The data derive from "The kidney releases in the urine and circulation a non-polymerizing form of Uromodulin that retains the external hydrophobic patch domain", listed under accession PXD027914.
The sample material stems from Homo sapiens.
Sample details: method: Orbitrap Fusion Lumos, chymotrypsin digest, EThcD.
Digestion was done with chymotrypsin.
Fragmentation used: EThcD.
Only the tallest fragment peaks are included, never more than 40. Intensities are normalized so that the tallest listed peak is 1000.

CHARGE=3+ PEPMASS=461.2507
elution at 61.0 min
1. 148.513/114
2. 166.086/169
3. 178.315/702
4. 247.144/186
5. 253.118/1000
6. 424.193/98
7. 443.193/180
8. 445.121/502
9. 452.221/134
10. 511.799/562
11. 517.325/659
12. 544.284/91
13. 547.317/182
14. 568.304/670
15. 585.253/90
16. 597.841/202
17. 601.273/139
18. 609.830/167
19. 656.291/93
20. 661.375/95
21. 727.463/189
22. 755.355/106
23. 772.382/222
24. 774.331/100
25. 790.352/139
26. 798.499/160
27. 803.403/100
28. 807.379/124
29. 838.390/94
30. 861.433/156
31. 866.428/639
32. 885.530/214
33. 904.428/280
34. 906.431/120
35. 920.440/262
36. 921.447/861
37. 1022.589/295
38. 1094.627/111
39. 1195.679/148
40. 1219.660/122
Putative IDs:
* FVPRLPASHATW [0.99]
Mods: none; Chemical formula: C66H96N18O15; Calculated mass: 1380.7303 Da; Mass error: +0.0 ppm; Backbone bonds with an ion: 9 of 11; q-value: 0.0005; Protein match: Xaa-Pro dipeptidase (PEPD, P12955); Protein positions: 96-107; Species: Homo sapiens; Order not shown by the fragments: P3-R4, L5-P6
Matched peaks: 568.304 y(10)^2; 517.325 c(4); 866.428 z(8); 511.799 c(9)^2; 1022.589 c(9); 885.530 c(8); 597.841 c(11)^2; 727.463 c(6); 247.144 b(2); 547.317 c(10)^2; 609.830 z(11)^2; 798.499 c(7); 601.273 y(5); 1219.660 z(11)+H; 656.291 z(6); 585.253 z(5)